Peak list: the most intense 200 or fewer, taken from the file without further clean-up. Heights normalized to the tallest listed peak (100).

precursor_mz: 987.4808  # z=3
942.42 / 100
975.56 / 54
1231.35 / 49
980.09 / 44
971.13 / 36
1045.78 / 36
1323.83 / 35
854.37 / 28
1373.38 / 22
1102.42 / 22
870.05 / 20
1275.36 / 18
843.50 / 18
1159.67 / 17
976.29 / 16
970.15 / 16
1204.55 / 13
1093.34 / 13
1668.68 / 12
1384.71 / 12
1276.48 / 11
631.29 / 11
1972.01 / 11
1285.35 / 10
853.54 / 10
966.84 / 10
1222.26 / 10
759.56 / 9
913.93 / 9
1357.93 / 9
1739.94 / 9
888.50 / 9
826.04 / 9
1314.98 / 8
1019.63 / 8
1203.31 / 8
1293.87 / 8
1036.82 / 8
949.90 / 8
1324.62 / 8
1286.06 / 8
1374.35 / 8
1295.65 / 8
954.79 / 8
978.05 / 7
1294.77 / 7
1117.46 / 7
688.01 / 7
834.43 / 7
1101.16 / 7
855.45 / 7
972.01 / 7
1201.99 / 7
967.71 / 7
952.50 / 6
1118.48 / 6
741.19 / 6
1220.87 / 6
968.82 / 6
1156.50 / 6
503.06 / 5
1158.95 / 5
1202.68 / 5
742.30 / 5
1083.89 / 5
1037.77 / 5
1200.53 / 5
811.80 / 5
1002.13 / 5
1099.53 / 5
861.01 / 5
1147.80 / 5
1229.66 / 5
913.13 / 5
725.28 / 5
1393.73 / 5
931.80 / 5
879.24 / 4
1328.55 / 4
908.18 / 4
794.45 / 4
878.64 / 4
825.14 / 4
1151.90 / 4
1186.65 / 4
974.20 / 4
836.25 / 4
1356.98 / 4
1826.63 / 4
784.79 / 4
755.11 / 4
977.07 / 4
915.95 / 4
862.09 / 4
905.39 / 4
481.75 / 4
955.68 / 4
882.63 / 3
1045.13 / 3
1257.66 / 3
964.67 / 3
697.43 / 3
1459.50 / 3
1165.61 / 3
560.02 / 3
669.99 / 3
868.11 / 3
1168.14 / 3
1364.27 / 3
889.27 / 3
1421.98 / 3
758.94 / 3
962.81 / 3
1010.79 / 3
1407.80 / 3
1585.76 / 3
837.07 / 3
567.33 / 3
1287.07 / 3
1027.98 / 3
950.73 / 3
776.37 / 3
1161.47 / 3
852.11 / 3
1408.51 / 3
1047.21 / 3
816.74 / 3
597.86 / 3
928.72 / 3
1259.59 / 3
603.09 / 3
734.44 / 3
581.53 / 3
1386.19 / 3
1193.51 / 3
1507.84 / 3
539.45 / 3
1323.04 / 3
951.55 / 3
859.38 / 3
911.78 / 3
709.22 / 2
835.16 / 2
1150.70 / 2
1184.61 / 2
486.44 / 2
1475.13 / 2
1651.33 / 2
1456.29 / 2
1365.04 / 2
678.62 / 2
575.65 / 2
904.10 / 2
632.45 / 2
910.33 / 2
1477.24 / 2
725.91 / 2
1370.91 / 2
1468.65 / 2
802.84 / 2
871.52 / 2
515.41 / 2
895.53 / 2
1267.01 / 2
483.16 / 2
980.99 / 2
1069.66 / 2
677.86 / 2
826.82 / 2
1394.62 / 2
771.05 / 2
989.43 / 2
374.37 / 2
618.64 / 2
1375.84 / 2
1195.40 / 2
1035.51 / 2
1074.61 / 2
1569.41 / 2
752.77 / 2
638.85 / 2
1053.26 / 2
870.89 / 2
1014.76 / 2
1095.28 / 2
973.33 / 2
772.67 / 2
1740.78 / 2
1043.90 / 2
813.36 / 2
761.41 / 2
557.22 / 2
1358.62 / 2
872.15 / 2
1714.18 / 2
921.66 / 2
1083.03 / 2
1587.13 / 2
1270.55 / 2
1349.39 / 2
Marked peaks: 631.29 = y5 | 759.56 = y6 +Q | 888.50 = y7 +E | 1117.46 = y9 +QT | 1204.55 = y10 +S | 1275.36 = y11 +A | 980.09 = y17++ | 1045.78 = y18++ +M | 1102.42 = y19++ +I | 1231.35 = y22++ +GSN | 1323.83 = y24++ +GQ | 1373.38 = y25++ +V | 1200.53 = b12 | 1972.01 = b19 | 1293.87 = b24++ | 1357.93 = b25++ +Q | 971.13 = y17-H2O++ | 1222.26 = y22-H2O++ | 853.54 = b9-H2O | 854.37 = b9-NH3 | 870.05 = b17-H2O++ | 1285.35 = b24-H2O++ | 1384.71 = b26-H2O++ | 843.50 = b16++ or a9 | 913.93 = b18-NH3++ or b18-H2O++ | 632.45 = y5 13C | 855.45 = b9-NH3 13C | 1276.48 = y11 13C
Top candidate: QSVGQGSNIMPTRETVASQTEQQEQAR
How sure: 99%
Mods: none; Chemical formula: C118H198N40O47S; Cleavages seen: 16 of 26; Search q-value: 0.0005; Protein match: Protein translocase subunit SecA (secA, A0A2T5IMH3); Protein positions: 789-815; Protein's organism: Trichococcus patagoniensis; Order taken from the database: Q1-S2, G4-Q5, G6-N8, P11-T12, R13-V16, Q23-E24, A26-R27

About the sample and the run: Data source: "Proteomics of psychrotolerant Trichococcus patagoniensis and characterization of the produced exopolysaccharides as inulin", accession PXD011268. Species of origin: Trichococcus patagoniensis. Cells lysed by French press; 40 µg protein run briefly on SDS gel, Coomassie stained, reduced and carbamidomethylated, cut into 4 slices, in-gel trypsin digestion; nanoLC–LTQ-Orbitrap XL MS/MS. Experimental condition: strain: DSM 18806T; material: cells; treatment: growth at 30 °C; extract: French press lysate, in-gel tryptic digest; fraction: gel slice a. The protease here was trypsin. Fragmentation used: CID. Low-resolution MS/MS; allow 0.5 m/z on fragment masses.